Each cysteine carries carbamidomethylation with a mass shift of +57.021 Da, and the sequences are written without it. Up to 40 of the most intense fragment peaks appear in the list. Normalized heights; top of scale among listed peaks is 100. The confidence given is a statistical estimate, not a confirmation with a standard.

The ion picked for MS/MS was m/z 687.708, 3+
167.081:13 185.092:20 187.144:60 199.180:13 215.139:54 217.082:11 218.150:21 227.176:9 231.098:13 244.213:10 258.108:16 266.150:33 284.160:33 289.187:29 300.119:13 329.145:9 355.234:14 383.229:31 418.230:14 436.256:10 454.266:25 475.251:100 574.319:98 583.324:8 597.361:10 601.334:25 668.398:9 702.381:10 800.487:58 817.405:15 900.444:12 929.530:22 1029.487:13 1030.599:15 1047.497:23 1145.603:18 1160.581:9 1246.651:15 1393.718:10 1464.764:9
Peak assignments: 218.150 is y2; 289.187 is y3; 418.230 is y4; 475.251 is y5; 574.319 is y6; 800.487 is y8; 929.530 is y9; 1145.603 is y11; 1246.651 is y12; 1393.718 is y13; 1464.764 is y14; 215.139 is b2; 597.361 is b6; 668.398 is b7; 187.144 is a2; 167.081 is int PS-H2O; 185.092 is int PS; 199.180 is int IL-CO; 217.082 is int TD; 227.176 is int IL; 231.098 is int TE; 258.108 is int GEA; 266.150 is int PSV-H2O; 284.160 is int PSV; 329.145 is int GEAA; 383.229 is int PSVV; 454.266 is int PSVVA; 601.334 is int PSVVAF
Rank 1: ITPSVVAFTDTEILVGEAAK
Confidence: 99%
Chemical formula: C93H153N21O31; Theoretical neutral mass: 2060.1041 Da; Species: Entamoeba histolytica; Stretches of unproven order: I1-T2, P3-V6, D10-T11, A19-K20

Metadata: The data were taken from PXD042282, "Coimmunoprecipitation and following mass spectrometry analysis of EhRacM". Organism: Entamoeba histolytica HM-1:IMSS. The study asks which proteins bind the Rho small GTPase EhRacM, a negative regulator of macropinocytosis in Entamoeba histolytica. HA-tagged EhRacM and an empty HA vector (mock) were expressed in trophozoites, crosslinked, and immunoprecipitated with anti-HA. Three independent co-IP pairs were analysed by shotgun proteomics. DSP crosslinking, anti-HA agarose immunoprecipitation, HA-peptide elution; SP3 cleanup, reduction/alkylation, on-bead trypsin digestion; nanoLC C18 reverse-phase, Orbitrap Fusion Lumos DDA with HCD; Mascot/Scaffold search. Sample conditions: strain: HM-1:IMSS; material: trophozoites; genotype: empty vector (pEhEx-HA mock); treatment: DSP crosslinking; medium: BIS medium; extract: anti-HA co-immunoprecipitation eluate. The protein sample was treated with trypsin for digestion. MS used: Orbitrap Fusion Lumos.